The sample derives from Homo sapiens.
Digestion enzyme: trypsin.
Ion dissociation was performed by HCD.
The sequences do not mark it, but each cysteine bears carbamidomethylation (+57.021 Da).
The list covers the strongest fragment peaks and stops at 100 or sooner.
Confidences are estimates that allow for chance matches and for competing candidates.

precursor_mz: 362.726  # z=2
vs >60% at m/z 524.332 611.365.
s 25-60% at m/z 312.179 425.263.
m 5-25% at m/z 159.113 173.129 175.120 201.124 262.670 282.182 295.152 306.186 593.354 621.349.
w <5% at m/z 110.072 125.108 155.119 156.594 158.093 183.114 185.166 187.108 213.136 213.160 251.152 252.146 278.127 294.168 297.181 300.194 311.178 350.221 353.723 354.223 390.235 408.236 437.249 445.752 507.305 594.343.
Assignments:
175.120	y1
312.179	y2
425.263	y3
524.332	y4
262.670	y4++
611.365	y5
306.186	y5++
201.124	b2
300.194	b3
158.093	y1-NH3
294.168	y2-H2O
295.152	y2-NH3
408.236	y3-NH3
507.305	y4-NH3
593.354	y5-H2O
594.343	y5-NH3
297.181	y5-H2O++
183.114	b2-H2O
282.182	b3-H2O
173.129	a2
353.723	p-H2O++
159.113	internal SV-CO
185.166	internal VI-CO
187.108	internal SV
213.160	internal VI
251.152	internal IH
350.221	internal VIH
437.249	internal SVIH
110.072	immonium H
Call: LSVIHR, likely, 65%; else LSVLHR, long shot, 30%
These differ only by I and L, which have the same mass.